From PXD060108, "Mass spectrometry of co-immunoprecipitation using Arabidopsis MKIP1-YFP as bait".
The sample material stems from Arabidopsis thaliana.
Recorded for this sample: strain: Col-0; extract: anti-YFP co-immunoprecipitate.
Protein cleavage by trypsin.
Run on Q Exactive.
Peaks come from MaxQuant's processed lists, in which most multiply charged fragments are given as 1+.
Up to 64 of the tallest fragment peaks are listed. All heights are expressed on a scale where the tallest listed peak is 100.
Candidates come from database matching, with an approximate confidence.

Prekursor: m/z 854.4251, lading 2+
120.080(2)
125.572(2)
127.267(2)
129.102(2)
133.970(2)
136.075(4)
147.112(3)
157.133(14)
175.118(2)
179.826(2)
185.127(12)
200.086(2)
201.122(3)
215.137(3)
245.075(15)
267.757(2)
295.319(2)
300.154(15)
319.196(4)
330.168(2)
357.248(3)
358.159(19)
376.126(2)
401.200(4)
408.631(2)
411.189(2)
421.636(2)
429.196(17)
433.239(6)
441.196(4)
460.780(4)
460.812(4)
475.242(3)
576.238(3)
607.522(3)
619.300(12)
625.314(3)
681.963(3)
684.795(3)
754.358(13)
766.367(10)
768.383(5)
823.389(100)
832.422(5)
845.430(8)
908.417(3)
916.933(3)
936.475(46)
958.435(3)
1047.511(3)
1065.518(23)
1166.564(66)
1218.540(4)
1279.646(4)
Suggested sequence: AIDELTEIGFGENATK
Certainty: 0.99
Chemical formula: C74H118N18O28 | Calculated mass: 1706.8363 Da | Precursor mass error: -0.4 ppm | Matched intensity: 81% | Backbone bonds with an ion: 12 of 15 | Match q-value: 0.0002 | Neutral mass: 1706.836 Da
Fragment matches:
| m/z | ion |
|---|---|
| 823.389 | y8 |
| 1166.564 | y11 |
| 936.475 | y9 |
| 1065.518 | y10 |
| 358.159 | int IDE |
| 429.196 | b4 |
| 245.075 | int DE |
| 300.154 | b3 |
| 157.133 | a2 |
| 754.358 | b7-H2O |
| 185.127 | b2 |
| 619.300 | y6 |
| 766.367 | y7 |
| 433.239 | y4 |
| 401.200 | a4 |
| 1279.646 | y12 |
| 319.196 | y3 |
| 1047.511 | y10-H2O |
| 625.314 | b6-H2O |
| 147.112 | y1 |
| 215.137 | int LT |
| 411.189 | b4-H2O |
| 129.102 | y1-H2O |
| 120.080 | imm F |